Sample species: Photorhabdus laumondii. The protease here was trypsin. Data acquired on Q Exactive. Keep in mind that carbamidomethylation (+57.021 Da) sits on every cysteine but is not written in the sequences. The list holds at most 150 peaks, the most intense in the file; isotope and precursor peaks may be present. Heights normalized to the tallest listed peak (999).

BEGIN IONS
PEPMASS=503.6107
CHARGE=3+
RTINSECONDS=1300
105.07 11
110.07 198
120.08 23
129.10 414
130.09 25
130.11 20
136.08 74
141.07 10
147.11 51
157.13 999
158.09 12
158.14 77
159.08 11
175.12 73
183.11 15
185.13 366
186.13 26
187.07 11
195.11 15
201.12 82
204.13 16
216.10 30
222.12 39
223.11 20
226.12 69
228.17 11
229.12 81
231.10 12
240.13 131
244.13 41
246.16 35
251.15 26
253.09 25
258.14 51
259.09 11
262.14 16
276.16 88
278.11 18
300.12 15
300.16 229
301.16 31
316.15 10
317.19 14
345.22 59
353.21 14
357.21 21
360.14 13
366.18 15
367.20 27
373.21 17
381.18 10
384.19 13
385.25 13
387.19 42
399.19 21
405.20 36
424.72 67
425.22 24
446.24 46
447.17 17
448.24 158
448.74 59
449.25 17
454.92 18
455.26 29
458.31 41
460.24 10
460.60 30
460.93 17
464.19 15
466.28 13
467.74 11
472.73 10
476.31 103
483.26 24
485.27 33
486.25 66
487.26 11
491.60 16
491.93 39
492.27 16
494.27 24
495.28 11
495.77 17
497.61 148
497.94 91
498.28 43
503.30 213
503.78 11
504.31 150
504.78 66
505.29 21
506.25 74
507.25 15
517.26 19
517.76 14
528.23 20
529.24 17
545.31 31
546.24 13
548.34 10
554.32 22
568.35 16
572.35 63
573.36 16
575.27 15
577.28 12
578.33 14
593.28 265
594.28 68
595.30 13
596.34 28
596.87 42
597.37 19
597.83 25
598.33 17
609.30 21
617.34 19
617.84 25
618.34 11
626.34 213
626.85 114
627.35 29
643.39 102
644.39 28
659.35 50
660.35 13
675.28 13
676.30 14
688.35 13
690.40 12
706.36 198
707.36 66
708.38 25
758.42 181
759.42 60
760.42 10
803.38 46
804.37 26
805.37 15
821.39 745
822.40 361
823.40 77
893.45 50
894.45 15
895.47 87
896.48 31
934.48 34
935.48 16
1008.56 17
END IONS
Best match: EKGSVLHDANLVAR 0.99
Molecular formula: C64H109N21O21 | Calculated monoisotopic mass: 1507.8107 Da | Precursor mass error: -0.3 ppm | Intensity explained: 30% | Protein's organism: Photorhabdus laumondii | Observed mass: 1507.810 Da | Order taken from the database: none
Assignments: y12++ 626.34; Imm-H 110.07; y7 758.42; y8++ 448.24; prec-H2O+++ 497.61; b2-H2O 240.13; y12++ 13C 626.85; y6 643.39; prec-H2O+++ 13C 497.94; y8 895.47; y1 175.12; internal-GSV-H2O 226.12; b8-H2O++ 424.72; y5 572.35; y7 13C 759.42; y8++ 13C 448.74; y3 345.22; b2 258.14; b13-NH3++ 659.35; prec-H2O+++ 13C2 498.28; internal-GSV 244.13; y4 458.31; y2 246.16; y8 13C 896.48; y10-H2O++ 545.31; y13+++ 460.60; y12++ 13C2 627.35; b6-H2O 596.34; y6 13C 644.39; b7-H2O++ 367.20; y12-NH3++ 617.84; y11++ 597.83; b8-H2O++ 13C 425.22; b5-H2O 483.26; y10++ 554.32; internal-GSVL 357.21; b10-H2O++ 517.26; y12-H2O++ 617.34; y13+++ 13C 460.93; y8++ 13C2 449.25; y9 1008.56; y11++ 13C 598.33; y5 13C 573.36; internal-LHD 366.18; b10-H2O++ 13C 517.76; b4-H2O 384.19; y13++ 690.40; y12-NH3++ 13C 618.34; b9-H2O++ 460.24; y7 13C2 760.42
Likely also present: ALDLSTEEK (2+, m/z 503.26): y1 147.11; b2 185.13; y2 276.16; b3 300.16; y3 405.20; y4 506.25; y5 593.28; y6 706.36; y7 821.39; y8 934.48